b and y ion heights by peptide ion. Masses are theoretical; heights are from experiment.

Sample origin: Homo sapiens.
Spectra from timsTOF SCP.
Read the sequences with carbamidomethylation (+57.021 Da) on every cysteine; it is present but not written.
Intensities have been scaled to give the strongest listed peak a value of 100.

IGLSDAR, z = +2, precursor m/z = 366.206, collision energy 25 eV
- 618.32 (100) y6,
- 246.16 (59) y2,
- 561.30 (56) y5,
- 361.18 (55) y3,
- 448.22 (49) y4

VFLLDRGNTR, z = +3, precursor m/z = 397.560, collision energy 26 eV
- 416.23 (100) y7^2,
- 546.30 (66) y9^2,
- 472.77 (58) y8^2,
- 447.23 (48) y4,
- 302.17 (42) y5^2,
- 247.14 (34) b2

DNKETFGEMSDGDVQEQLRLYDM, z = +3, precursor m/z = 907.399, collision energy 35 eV
- 1090.48 (100) b19^2,
- 733.85 (100) y12^2,
- 265.09 (83) y2,
- 705.34 (75) y11^2,
- 487.21 (68) b4,
- 1286.07 (65) b22^2,
- 598.29 (60) y9^2,
- 469.74 (58) y7^2,
- 697.33 (56) y5,
- 428.15 (55) y3,
- 627.75 (53) b11^2,
- 588.26 (50) b5,
- 1012.43 (49) b18^2,
- 1067.52 (49) y8,
- 358.17 (44) b3,
- 1228.56 (44) b21^2,
- 713.78 (44) b13^2,
- 763.31 (39) b14^2,
- 938.48 (38) y7,
- 810.42 (37) y6,
- 1195.58 (36) y9,
- 735.33 (36) b6,
- 541.23 (31) y4,
- 1052.44 (28) b9,
- 921.39 (10) b8,
- 179.59 (5) b3^2,
- 891.86 (5) b16^2

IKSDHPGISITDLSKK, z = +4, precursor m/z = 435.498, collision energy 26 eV
- 590.35 (100) y5,
- 329.22 (70) b3,
- 424.73 (64) b8^2,
- 691.40 (56) y6,
- 446.26 (55) y8^2,
- 362.24 (46) y3,
- 579.84 (46) y11^2,
- 368.19 (45) b7^2,
- 581.30 (43) b5,
- 468.25 (42) b9^2,
- 444.25 (41) b4,
- 735.38 (41) b7,
- 891.51 (40) y8,
- 848.46 (39) b8,
- 275.21 (34) y2,
- 935.49 (29) b9,
- 475.32 (27) y4,
- 804.48 (23) y7

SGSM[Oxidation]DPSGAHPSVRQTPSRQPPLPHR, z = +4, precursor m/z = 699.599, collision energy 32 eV
- 494.16 (100) b5,
- 707.39 (45) y12^2,
- 844.48 (41) y7,
- 1059.58 (35) y19^2,
- 379.13 (31) b4,
- 409.23 (29) y3,
- 716.42 (28) y6,
- 591.21 (17) b6,
- 878.49 (8) y15^2,
- 943.36 (3) b10

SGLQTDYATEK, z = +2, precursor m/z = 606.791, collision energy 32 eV
- 827.38 (100) y7,
- 276.16 (82) y2,
- 765.34 (62) b7,
- 1068.52 (61) y9,
- 377.20 (59) y3,
- 726.33 (57) y6,
- 937.43 (57) b9,
- 386.20 (54) b4,
- 258.14 (53) b3,
- 448.24 (52) y4,
- 611.30 (51) y5,
- 602.28 (48) b6,
- 487.25 (44) b5,
- 955.44 (37) y8

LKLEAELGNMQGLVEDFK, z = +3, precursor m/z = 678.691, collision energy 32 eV
- 807.42 (100) y7,
- 637.32 (48) y5,
- 538.25 (44) y4,
- 642.83 (32) b12^2,
- 550.29 (31) b10^2,
- 935.48 (31) y8,
- 319.16 (29) y5^2,
- 294.18 (27) y2,
- 342.70 (27) b6^2,
- 675.84 (27) y12^2,
- 468.25 (27) y8^2,
- 555.35 (25) b5,
- 484.77 (24) b9^2,
- 619.30 (23) y11^2,
- 409.21 (23) y3,
- 684.39 (22) b6,
- 740.36 (22) y13^2,
- 968.54 (22) b9,
- 399.24 (21) b7^2,
- 775.88 (20) y14^2,
- 854.50 (20) b8,
- 813.43 (19) b15^2,
- 355.27 (19) b3,
- 242.19 (19) b2,
- 797.48 (19) b7,
- 1066.52 (19) y9,
- 590.79 (18) y10^2,
- 750.40 (18) y6,
- 484.31 (17) b4,
- 699.38 (17) b13^2,
- 1284.66 (14) b12,
- 614.32 (12) b11^2,
- 1099.58 (12) b10,
- 533.77 (11) y9^2,
- 427.75 (8) b8^2,
- 840.40 (2) y15^2

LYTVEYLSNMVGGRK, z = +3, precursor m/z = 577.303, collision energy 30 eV
- 562.80 (100) y10^2,
- 381.21 (93) y7^2,
- 417.26 (90) y4,
- 627.32 (71) y11^2,
- 727.38 (63) y13^2,
- 848.44 (61) y8,
- 378.20 (56) b3,
- 424.72 (56) y8^2,
- 808.91 (47) y14^2,
- 647.37 (34) y6,
- 516.33 (33) y5,
- 761.41 (11) y7

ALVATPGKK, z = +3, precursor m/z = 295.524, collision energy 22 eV
- 601.37 (100) y6,
- 429.28 (76) y4,
- 275.21 (71) y2,
- 301.19 (55) y6^2,
- 700.44 (48) y7,
- 530.33 (46) y5,
- 332.23 (42) y3

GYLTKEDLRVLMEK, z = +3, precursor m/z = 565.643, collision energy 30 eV
- 619.35 (100) y5,
- 444.77 (82) y7^2,
- 566.81 (73) y9^2,
- 681.38 (67) y11^2,
- 407.20 (62) y3,
- 807.39 (57) b7,
- 630.85 (55) y10^2,
- 1260.70 (52) y10,
- 644.87 (51) b11^2,
- 692.36 (44) b6,
- 737.92 (41) y12^2,
- 888.53 (38) y7,
- 1132.60 (26) y9,
- 435.22 (24) b4

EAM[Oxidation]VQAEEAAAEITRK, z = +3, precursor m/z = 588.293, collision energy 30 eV
- 430.25 (100) y8^2,
- 394.73 (78) y7^2,
- 359.22 (77) y6^2,
- 594.81 (76) y11^2,
- 708.38 (66) y13^2,
- 658.84 (58) y12^2,
- 1188.62 (57) y11,
- 646.29 (56) b6,
- 859.50 (53) y8,
- 303.21 (51) y2,
- 646.39 (49) y5,
- 781.90 (48) y14^2,
- 348.12 (48) b3,
- 559.30 (43) y10^2,
- 517.35 (36) y4,
- 775.33 (32) b7,
- 988.54 (32) y9,
- 904.37 (31) b8,
- 788.46 (30) y7,
- 717.43 (28) y6,
- 575.25 (21) b5

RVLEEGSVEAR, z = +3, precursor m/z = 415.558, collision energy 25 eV
- 498.30 (100) b4,
- 474.27 (97) y4,
- 561.30 (91) y5,
- 747.36 (87) y7,
- 618.32 (76) y6,
- 771.40 (75) b7,
- 684.37 (70) b6,
- 246.16 (67) y2,
- 627.35 (60) b5,
- 281.15 (45) y5^2,
- 375.20 (45) y3,
- 369.26 (43) b3